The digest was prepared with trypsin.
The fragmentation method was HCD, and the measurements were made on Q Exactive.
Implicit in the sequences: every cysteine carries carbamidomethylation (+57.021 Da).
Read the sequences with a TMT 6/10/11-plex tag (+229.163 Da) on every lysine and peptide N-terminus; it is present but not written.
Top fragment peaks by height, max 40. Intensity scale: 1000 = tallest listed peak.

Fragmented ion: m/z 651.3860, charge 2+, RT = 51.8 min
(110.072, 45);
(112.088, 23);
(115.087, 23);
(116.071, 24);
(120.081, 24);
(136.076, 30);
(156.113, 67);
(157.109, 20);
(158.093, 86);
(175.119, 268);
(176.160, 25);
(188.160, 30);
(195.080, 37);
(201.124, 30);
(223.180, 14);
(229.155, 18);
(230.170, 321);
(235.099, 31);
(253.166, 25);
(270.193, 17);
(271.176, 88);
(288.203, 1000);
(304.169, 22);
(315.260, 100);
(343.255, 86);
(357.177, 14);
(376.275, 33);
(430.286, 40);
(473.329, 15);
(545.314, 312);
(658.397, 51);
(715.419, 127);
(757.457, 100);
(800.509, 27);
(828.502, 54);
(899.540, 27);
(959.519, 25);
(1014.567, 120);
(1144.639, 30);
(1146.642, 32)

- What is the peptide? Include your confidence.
  ISDIGLADLR
Confidence in the match: 99%

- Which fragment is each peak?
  {"175.119": "y1", "288.203": "y2", "757.457": "y7", "959.519": "y9", "343.255": "b1", "430.286": "b2", "545.314": "b3", "658.397": "b4", "715.419": "b5", "828.502": "b6", "899.540": "b7", "1014.567": "b8", "157.109": "y1-18", "158.093": "y1-17", "270.193": "y2-18", "271.176": "y2-17", "315.260": "a1", "800.509": "a6", "357.177": "internal GLAD", "112.088": "immonium R-17", "230.170": "intact tag"}

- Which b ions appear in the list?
  b1, b2, b3, b4, b5, b6, b7 and b8.

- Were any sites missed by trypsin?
  No missed cleavages.

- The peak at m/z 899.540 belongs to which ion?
  The annotation at m/z 899.540 is b7, which stands for the first 7 residues (ISDIGLA), charge 1+.